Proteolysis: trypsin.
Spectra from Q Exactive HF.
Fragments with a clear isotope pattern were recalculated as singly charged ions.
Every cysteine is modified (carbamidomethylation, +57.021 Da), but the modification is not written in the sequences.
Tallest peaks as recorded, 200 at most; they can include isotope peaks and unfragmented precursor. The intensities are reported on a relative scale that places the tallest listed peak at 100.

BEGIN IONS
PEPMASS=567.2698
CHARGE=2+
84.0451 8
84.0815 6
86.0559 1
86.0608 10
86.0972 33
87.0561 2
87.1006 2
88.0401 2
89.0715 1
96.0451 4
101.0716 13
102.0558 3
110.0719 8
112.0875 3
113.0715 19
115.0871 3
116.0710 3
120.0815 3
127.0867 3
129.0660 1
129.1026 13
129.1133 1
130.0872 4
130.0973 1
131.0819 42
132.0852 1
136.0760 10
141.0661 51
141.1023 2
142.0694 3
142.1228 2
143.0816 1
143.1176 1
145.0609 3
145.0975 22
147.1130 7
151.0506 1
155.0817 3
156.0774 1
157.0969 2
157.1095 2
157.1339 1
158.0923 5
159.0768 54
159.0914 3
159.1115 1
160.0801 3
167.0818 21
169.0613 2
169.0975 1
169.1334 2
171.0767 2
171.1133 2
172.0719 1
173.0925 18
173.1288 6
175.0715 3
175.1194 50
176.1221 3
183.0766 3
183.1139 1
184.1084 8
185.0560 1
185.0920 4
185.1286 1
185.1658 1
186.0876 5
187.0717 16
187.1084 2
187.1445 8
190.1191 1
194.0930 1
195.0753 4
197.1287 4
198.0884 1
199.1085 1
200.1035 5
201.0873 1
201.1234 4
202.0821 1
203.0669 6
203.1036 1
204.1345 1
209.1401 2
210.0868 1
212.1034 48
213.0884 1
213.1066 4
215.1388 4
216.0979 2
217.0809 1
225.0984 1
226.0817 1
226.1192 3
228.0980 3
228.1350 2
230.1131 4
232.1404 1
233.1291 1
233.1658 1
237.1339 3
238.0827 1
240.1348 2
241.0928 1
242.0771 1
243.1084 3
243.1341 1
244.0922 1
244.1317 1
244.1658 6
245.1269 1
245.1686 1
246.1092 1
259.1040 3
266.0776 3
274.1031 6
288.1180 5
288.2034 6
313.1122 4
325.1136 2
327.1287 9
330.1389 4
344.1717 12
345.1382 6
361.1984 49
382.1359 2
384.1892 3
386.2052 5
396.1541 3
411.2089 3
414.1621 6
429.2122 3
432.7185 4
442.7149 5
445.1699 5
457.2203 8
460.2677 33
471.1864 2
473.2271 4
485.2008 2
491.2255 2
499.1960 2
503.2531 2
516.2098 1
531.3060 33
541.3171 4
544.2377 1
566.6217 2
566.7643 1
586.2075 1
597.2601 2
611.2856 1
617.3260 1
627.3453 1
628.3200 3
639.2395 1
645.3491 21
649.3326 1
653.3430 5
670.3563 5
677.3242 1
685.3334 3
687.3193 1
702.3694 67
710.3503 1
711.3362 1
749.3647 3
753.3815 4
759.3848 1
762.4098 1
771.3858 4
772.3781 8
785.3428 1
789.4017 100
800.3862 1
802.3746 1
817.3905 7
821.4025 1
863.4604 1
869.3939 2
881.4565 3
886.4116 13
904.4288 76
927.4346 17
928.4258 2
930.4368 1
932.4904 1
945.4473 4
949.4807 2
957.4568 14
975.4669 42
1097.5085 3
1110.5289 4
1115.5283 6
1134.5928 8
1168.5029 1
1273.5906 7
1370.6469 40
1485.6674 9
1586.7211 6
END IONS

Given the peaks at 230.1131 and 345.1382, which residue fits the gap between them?
The residue matching the gap of 115.0251 is aspartate (D), residue mass 115.0269.

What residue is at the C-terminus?
R = arginine.

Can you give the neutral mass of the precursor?
Multiplying (m/z − 1.00728) by 2 gives a neutral mass of 1132.525 Da.

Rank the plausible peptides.
1) GTADSGNAVWR, confident, 99%

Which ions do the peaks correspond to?
imm. N 87.06
imm. D 88.04
imm. R-NH3 112.09
imm. R 129.11
a2 131.08
a2 isotope 132.09
b2-H2O 141.07
b2-H2O isotope 142.07
internal-AV-CO 143.12
internal-SG 145.06
internal-TA-CO 145.10
internal-TA-H2O 155.08
y1-H2O 157.11
y1-NH3 158.09
b2 159.08
imm. W 159.09
b2 isotope 160.08
internal-AV 171.11
internal-GN 172.07
internal-TA 173.09
internal-DS-CO 175.07
y1 175.12
y1 isotope 176.12
internal-DS-H2O 185.06
internal-NA 186.09
internal-AD 187.07
internal-DS 203.07
b3-H2O 212.10
b3-H2O isotope 213.11
b3 230.11
internal-SGN-H2O 241.09
internal-GNA 243.11
internal-SGN 259.10
internal-ADS 274.10
internal-TAD 288.12
b4-H2O 327.13
internal-SGNA 330.14
y2-NH3 344.17
b4 345.14
y2 361.20
b5-H2O 414.16
y3 460.27
b6-H2O 471.19
y4 531.31
b7-NH3 586.21
y5-NH3 628.32
y5 645.35
y6 702.37
y7-H2O 771.39
y7-NH3 772.38
y7 789.40
y8-H2O 886.41
y8 904.43
y9-H2O 957.46
y9 975.47

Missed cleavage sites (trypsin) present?
No.

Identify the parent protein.
CENP-V/GFA domain-containing protein (SMACR_06573, A0A8S8ZSD7), residues 63 to 73.